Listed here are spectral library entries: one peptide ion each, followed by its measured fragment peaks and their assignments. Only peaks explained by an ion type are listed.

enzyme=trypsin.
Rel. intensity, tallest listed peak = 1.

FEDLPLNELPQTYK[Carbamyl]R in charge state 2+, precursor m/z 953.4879
120.081, 0.55 "imm F"
136.076, 0.66 "imm Y"
175.119, 0.32 "y1"
183.149, 0.18 "internal-LP-CO"
211.144, 0.13 "internal-LP"
216.098, 0.05 "internal-NE-CO"
228.134, 0.05 "internal-LN"
244.093, 0.06 "internal-NE"
245.077, 0.06 "internal-ED"
249.123, 0.21 "a2"
277.118, 0.30 "b2"
325.187, 0.15 "internal-PLN"
346.220, 0.04 "y2"
357.177, 0.09 "internal-LNE"
392.145, 1.00 "b3"
454.230, 0.23 "internal-PLNE"
610.330, 0.06 "y4"
818.418, 0.15 "y6-NH3"
835.440, 0.68 "y6"
948.525, 0.17 "y7"
958.453, 0.04 "b8"
1077.567, 0.07 "y8"
1174.582, 0.07 "y9-NH3"
1191.611, 0.11 "y9"
1287.678, 0.04 "y10-NH3"
1304.694, 0.07 "y10"
1384.724, 0.18 "y11-NH3"
1401.750, 0.34 "y11"
Probability correct: 90%

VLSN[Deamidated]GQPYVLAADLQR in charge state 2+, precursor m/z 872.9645
136.076, 0.17 "imm Y"
145.061, 0.03 "internal-N[Deamidated]G-CO"
158.092, 0.03 "y1-NH3"
173.055, 0.04 "internal-N[Deamidated]G"
175.119, 0.21 "y1"
183.113, 0.02 "internal-LS-H2O"
185.165, 0.33 "a2"
186.087, 0.05 "internal-GQ"
201.123, 0.04 "internal-LS"
203.066, 0.04 "internal-SN[Deamidated]"
213.160, 0.20 "b2"
226.118, 0.03 "internal-QP"
233.128, 0.07 "internal-PY-CO"
242.078, 0.04 "internal-SN[Deamidated]G-H2O"
260.086, 0.05 "internal-SN[Deamidated]G"
261.124, 0.10 "internal-PY"
286.150, 0.02 "y2-NH3"
300.193, 0.04 "b3"
301.114, 0.12 "internal-N[Deamidated]GQ"
303.177, 0.05 "y2"
360.191, 0.10 "internal-PYV"
388.146, 0.15 "internal-SN[Deamidated]GQ"
416.261, 0.30 "y3"
473.277, 0.03 "internal-PYVL"
531.282, 0.07 "y4"
544.310, 0.03 "internal-PYVLA"
572.301, 0.04 "a6"
573.317, 0.04 "y10^2"
582.290, 0.04 "b6-H2O"
600.296, 0.02 "b6"
602.325, 0.13 "y5"
615.354, 0.02 "internal-PYVLAA"
628.341, 0.04 "y11-H2O^2"
673.363, 0.25 "y6"
786.447, 0.47 "y7"
885.513, 0.23 "y8"
1048.580, 0.09 "y9"
1128.608, 0.03 "y10-NH3"
1145.630, 1.00 "y10"
1256.662, 0.03 "y11-NH3"
1273.693, 0.03 "y11"
1330.705, 0.08 "y12"
1445.742, 0.04 "y13"
1446.736, 0.05 "y13+i"
1515.746, 0.03 "y14-NH3"
1532.776, 0.10 "y14"
Probability correct: 99%